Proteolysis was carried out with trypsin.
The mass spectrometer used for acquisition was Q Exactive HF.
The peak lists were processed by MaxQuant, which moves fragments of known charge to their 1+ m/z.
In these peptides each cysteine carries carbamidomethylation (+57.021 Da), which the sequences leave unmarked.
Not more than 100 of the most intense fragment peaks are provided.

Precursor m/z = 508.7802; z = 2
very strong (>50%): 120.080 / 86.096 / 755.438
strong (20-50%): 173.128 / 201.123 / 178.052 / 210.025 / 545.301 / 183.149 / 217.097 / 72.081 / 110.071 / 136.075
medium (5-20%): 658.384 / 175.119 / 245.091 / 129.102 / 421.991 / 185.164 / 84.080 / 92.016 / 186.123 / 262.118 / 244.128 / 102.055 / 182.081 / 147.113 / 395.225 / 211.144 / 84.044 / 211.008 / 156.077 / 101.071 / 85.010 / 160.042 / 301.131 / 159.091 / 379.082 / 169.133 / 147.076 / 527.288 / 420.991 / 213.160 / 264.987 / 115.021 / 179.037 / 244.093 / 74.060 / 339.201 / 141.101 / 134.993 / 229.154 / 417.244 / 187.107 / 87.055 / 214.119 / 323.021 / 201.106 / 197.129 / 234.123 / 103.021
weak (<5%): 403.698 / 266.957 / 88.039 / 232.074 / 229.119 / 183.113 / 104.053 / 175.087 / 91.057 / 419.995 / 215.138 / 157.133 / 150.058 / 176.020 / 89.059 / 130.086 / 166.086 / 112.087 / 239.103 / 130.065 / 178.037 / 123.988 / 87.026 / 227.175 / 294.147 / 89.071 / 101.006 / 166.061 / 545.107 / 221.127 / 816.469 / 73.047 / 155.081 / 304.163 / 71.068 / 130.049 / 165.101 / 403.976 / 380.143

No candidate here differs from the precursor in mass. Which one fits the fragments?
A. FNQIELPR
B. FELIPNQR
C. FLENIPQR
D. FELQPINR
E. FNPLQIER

FNPLQIER, candidate E. For the b and y ions, the match counts are 3 for A, 1 for B, 1 for C, 1 for D and 7 for E.

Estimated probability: 99%
Marked peaks: 84.04 [imm E-H2O] | 86.10 [imm L/I] | 87.06 [imm N] | 101.07 [imm Q] | 102.06 [imm E] | 112.09 [imm R-NH3] | 120.08 [imm F] | 175.12 [y1] | 234.12 [a2] | 245.09 [b2-NH3] | 262.12 [b2] | 304.16 [y2] | 339.20 [int PLQ] | 417.24 [y3] | 527.29 [y4-H2O] | 545.30 [y4] | 658.38 [y5] | 755.44 [y6]